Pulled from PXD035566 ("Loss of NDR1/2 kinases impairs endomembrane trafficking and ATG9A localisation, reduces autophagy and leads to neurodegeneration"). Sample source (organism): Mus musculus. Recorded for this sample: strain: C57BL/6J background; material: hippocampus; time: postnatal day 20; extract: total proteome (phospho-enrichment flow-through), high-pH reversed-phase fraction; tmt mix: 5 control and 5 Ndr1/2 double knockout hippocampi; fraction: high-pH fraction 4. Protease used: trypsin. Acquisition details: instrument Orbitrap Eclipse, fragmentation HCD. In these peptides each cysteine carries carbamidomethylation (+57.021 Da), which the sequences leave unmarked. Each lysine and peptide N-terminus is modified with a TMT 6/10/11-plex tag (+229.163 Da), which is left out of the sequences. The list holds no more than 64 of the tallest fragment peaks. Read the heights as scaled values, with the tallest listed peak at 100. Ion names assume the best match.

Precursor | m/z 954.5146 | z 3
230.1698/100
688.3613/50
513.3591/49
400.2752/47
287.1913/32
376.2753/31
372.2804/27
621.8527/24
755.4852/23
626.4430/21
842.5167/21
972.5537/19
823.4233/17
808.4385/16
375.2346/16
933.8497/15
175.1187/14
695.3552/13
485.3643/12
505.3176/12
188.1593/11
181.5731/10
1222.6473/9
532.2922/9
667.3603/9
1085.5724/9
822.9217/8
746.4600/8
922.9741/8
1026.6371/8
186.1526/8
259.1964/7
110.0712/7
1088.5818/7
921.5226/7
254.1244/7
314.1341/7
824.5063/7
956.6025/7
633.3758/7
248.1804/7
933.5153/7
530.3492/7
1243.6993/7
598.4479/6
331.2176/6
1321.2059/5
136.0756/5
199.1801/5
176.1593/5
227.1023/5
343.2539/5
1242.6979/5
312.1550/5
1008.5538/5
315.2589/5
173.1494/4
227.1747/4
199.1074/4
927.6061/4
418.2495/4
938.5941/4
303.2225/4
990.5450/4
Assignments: 230.17 tag ion; 513.36 b3; 400.28 b2; 287.19 b1; 376.28 y1; 372.28 a2; 621.85 y8++; 755.49 b5; 626.44 b4; 842.52 b6; 972.55 y6; 485.36 a3; 505.32 y2; 746.46 y4; 1026.64 b8; 259.20 a1; 824.51 b6-H2O; 633.38 y3; 1243.70 y8 iso1; 598.45 a4; 199.18 internal LL-CO; 227.10 internal PE; 1242.70 y8; 227.17 internal LL; 199.11 internal PE-CO
ID: GLLIESLATM(ox)ETDNRPELQEK, probability 0.99
Modifications: oxidation on M10
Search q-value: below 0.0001
Protein: Proteasome adapter and scaffold protein ECM29 (Ecpas, Q6PDI5)
Protein positions: 1808-1828
Neutral mass: 2860.522 Da
Order not fixed by the main ion series: L7-A8, T9-D13, N14-R15, P16-E17
Likely interfering peptide: TSNYLISVDPTDLSR (2+, m/z 955.51): 175.12 y1; 375.23 y3; 418.25 b2; 532.29 b3; 688.36 y6; 695.36 b4; 808.44 b5; 921.52 b6; 1008.55 b7; 1222.65 b9